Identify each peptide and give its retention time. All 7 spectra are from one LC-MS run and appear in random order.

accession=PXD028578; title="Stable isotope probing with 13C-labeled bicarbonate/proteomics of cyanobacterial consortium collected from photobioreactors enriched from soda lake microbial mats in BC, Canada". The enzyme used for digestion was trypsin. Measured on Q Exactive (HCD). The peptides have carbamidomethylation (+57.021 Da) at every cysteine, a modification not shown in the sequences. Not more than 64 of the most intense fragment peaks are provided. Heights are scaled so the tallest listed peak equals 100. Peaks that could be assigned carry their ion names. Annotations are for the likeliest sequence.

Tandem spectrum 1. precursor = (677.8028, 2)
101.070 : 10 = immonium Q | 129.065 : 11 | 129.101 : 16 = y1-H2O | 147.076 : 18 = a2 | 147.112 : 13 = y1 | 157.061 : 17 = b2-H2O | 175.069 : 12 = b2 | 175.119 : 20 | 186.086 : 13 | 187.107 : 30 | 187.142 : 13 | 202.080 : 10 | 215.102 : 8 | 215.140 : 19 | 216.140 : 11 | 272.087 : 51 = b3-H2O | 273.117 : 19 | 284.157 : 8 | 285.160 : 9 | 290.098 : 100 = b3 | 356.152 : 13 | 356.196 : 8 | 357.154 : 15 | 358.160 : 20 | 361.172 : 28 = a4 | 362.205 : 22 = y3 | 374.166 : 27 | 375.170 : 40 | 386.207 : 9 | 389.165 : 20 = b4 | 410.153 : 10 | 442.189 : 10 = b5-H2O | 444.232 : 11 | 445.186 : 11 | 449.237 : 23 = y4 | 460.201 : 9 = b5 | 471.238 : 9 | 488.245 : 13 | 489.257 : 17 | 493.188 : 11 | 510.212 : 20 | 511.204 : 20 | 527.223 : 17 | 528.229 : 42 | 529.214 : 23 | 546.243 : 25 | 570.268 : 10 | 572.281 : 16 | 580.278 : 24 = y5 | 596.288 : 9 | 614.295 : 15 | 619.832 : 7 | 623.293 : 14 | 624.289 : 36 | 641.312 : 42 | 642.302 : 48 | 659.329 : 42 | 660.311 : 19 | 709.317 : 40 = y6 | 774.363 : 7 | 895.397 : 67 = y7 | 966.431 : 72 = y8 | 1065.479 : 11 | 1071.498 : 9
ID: SSDVAWEMSSQK
P(correct): 0.99
RT (min): 86.1

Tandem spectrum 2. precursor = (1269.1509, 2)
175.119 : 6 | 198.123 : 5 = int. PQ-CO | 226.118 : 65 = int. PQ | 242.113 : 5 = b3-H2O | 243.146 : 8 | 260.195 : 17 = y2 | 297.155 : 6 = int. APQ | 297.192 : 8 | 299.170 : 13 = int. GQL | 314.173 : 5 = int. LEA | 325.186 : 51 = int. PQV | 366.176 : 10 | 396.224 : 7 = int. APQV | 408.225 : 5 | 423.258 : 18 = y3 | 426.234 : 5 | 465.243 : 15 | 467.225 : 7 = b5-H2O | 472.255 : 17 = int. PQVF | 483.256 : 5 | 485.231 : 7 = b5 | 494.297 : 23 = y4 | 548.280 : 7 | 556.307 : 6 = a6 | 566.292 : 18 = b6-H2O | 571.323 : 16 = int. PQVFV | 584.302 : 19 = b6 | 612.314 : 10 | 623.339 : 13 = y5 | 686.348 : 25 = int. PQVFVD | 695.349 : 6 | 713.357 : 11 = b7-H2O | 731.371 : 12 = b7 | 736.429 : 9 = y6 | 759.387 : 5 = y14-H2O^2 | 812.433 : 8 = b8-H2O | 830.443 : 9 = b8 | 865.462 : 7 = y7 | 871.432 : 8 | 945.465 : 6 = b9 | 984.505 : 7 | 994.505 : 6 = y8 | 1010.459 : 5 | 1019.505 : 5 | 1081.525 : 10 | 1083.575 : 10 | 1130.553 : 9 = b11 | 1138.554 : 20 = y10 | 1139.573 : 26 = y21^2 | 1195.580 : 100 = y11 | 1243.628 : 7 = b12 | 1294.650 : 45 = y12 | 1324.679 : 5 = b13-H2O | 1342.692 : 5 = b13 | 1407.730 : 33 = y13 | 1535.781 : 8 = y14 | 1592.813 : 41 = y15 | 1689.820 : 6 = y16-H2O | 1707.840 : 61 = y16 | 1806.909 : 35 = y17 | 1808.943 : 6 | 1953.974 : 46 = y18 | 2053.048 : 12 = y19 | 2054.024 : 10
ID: TSAPQVFVDGQLVGGSEELEAYLK
P(correct): 0.90
RT (min): 203.6

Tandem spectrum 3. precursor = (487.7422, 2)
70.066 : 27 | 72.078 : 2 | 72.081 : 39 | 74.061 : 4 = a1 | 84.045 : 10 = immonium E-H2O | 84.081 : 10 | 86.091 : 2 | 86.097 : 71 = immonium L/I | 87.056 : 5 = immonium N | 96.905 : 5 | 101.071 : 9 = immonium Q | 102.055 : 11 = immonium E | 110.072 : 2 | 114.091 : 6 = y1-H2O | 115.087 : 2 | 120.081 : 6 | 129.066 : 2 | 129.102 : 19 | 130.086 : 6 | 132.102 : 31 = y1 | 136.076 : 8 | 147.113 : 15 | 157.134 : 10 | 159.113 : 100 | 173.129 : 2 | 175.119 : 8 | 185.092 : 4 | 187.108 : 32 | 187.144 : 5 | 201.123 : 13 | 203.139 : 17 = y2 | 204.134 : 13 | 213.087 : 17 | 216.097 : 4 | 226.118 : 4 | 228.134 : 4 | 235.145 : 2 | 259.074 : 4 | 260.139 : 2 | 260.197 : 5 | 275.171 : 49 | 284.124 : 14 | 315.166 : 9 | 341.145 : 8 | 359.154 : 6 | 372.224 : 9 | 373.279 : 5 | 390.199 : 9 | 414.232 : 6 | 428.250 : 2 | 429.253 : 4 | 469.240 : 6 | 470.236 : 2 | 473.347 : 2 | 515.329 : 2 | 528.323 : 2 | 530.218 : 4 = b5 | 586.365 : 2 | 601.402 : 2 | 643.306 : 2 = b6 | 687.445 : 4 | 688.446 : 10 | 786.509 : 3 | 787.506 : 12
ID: TGEQNLEAI
P(correct): 0.98
RT (min): 106.9

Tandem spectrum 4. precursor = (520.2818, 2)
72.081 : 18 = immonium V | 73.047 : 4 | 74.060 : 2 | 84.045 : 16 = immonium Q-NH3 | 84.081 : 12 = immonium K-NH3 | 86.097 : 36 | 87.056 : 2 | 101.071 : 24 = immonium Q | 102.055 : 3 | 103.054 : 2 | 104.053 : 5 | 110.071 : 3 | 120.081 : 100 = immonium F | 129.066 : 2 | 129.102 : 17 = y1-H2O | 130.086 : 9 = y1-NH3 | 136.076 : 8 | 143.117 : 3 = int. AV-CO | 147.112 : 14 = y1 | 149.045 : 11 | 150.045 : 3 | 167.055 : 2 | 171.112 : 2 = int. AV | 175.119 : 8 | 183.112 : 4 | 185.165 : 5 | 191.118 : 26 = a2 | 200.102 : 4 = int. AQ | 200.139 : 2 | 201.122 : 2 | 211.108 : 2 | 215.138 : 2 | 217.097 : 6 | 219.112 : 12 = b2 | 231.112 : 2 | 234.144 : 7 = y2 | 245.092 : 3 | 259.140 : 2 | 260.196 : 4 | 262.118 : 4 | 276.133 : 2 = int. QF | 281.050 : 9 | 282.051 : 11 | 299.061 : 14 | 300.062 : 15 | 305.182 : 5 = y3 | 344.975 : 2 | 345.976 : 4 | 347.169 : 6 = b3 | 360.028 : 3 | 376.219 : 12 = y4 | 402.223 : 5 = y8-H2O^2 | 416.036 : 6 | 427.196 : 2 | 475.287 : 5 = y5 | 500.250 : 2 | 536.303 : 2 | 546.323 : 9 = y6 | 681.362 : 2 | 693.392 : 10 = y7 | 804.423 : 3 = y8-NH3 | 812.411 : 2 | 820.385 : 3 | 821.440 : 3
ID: FAQFAVAASK
P(correct): 0.99
RT (min): 94.2

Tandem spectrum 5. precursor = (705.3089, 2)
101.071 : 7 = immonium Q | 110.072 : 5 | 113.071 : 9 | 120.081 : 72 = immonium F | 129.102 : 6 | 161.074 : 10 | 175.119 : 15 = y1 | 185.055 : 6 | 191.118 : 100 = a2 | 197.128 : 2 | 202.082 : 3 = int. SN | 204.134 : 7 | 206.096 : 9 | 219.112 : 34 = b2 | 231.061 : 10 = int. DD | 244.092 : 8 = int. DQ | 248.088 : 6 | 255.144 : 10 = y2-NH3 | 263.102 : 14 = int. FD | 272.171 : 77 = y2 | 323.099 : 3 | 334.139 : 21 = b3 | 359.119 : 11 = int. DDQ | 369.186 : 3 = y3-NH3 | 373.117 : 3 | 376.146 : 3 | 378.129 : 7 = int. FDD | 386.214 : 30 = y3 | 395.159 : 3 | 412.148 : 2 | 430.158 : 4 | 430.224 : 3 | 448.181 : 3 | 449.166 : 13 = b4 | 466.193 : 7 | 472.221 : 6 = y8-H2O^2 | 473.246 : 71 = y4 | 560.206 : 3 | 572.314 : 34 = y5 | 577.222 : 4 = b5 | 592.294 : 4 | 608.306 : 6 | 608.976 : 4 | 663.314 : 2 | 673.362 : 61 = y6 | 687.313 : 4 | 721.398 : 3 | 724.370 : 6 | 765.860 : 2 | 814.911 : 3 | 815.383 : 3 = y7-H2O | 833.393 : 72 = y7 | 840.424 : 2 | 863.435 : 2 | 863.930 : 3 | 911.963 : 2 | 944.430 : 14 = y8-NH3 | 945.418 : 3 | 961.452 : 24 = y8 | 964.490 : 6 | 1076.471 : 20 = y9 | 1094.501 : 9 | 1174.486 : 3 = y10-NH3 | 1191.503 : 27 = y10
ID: AFDDQCTVSNPR
P(correct): 0.99
RT (min): 65.8

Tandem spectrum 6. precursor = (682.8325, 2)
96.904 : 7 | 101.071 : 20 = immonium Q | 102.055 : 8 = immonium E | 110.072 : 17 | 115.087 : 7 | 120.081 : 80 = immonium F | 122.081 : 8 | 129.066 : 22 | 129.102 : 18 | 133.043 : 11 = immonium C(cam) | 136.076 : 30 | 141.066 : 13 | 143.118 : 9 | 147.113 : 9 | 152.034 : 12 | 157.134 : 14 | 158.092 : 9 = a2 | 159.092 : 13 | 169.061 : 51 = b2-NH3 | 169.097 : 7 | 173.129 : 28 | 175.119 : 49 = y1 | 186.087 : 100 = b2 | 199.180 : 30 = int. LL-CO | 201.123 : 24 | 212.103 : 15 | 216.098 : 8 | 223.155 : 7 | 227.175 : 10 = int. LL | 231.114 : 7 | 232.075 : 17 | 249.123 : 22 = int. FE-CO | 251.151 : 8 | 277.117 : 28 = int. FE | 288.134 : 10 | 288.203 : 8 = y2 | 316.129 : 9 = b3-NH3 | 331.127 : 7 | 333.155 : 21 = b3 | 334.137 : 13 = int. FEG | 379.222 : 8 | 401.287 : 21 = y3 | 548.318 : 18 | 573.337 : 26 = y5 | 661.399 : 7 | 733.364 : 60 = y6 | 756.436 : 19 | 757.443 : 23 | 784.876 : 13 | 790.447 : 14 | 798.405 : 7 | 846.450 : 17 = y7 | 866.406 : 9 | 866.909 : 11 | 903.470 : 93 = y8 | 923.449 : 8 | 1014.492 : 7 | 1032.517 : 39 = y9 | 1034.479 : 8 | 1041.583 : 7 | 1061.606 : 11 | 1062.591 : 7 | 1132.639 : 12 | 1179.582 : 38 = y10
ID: GQFEGLCGDLLR
P(correct): 0.99
RT (min): 142.2

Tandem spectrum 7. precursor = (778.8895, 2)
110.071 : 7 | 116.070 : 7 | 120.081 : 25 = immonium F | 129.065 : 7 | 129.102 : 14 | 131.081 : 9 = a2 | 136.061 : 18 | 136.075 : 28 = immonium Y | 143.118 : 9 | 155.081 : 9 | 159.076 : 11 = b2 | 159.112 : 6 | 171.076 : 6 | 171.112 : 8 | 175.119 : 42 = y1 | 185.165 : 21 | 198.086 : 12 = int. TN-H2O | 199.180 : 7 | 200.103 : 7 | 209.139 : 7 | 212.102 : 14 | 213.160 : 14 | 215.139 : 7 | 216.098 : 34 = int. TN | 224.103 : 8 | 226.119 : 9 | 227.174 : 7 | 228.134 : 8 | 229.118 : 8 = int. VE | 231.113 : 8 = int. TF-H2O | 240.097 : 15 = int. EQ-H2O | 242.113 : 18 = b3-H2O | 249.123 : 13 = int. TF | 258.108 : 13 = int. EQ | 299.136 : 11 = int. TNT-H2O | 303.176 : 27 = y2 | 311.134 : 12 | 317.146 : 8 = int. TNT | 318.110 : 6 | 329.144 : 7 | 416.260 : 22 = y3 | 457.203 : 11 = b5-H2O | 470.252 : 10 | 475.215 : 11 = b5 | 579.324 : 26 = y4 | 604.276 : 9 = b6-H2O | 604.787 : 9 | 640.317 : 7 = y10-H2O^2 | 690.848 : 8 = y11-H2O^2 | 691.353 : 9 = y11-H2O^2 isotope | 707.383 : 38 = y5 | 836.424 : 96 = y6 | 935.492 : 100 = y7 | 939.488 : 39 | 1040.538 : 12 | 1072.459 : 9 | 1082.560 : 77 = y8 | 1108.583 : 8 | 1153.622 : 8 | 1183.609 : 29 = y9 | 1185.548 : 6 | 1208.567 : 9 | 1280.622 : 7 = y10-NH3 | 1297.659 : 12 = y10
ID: ASTNTFVEQYLQR
P(correct): 0.99
RT (min): 130.7